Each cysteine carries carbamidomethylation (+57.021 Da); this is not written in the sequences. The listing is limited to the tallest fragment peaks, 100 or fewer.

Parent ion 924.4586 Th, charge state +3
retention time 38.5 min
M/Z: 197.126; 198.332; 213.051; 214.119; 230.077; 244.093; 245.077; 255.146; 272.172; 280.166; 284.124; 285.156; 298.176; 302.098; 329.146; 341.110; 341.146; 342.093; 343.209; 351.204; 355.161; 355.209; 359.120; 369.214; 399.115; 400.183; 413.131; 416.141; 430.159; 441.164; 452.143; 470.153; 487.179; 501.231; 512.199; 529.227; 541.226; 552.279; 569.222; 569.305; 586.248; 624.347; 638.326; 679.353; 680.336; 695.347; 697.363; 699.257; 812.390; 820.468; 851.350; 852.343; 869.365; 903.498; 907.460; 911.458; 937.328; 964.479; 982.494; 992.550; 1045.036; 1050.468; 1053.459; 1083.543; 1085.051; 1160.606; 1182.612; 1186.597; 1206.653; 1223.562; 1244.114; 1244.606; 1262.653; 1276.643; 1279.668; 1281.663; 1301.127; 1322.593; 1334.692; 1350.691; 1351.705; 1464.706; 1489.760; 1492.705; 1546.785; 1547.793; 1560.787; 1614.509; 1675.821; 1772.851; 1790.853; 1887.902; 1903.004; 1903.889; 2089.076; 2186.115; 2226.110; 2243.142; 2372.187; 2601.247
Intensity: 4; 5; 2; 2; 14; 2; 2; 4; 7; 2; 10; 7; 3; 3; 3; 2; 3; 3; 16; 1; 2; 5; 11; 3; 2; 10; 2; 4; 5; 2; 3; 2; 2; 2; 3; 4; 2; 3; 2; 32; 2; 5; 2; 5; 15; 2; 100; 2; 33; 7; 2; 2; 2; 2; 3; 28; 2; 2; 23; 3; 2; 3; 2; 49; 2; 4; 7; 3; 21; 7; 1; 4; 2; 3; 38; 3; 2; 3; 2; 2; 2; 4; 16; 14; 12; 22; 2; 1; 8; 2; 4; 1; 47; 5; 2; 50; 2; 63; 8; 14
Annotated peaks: int. VN (214.119); int. ND (230.077); int. DQ (244.093); int. DE (245.077); y2-NH3 (255.146); y2 (272.172); int. PVT-H2O (280.166); int. EGP (284.124); b3 (285.156); int. PVT (298.176); int. DEG (302.098); int. VND (329.146); int. NDE-H2O (341.110); int. DQP (341.146); y3 (343.209); int. QPE (355.161); int. PTR (355.209); int. NDE (359.120); int. TAPV (369.214); b4 (400.183); int. NDEG (416.141); a5 (501.231); b5-NH3 (512.199); b5 (529.227); y5-NH3 (552.279); b6-NH3 (569.222); y5 (569.305); b6 (586.248); int. PTRPTA (624.347); int. PGEPTR (638.326); y6-H2O (679.353); y6-NH3 (680.336); y6 (697.363); y7 (812.390); b9-H2O (851.350); b9-NH3 (852.343); b9 (869.365); y8 (911.458); y9-H2O (964.479); y9 (982.494); y20^2 (1045.036); y10 (1083.543); y21-NH3^2 (1085.051); y11 (1182.612); y23^2 (1186.597); b12 (1223.562); y24^2 (1244.114); y24^2 13C (1244.606); y12 (1279.668); y25^2 (1301.127); y13 (1350.691); y13 13C (1351.705); a15 (1464.706); b15 (1492.705); b18-NH3 (1772.851); y18 (1903.004); y20 (2089.076); y21 (2186.115); y22-NH3 (2226.110); y22 (2243.142); y23 (2372.187); y25 (2601.247)
Call: AVNDEGPGEPTRPTAPVTAVDQPEAPR
Est. probability: 0.99
Mods: none; Chemical formula: C117H187N35O43; Monoisotopic mass: 2770.3522 Da; Precursor mass error: +0.6 ppm; Share of listed intensity explained: 81%

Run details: The sample was prepared from Schistosoma mansoni. Conditions of this sample: material: esophageal fragment; time: adult, 45 days after mouse infection. The protein sample was treated with trypsin for digestion.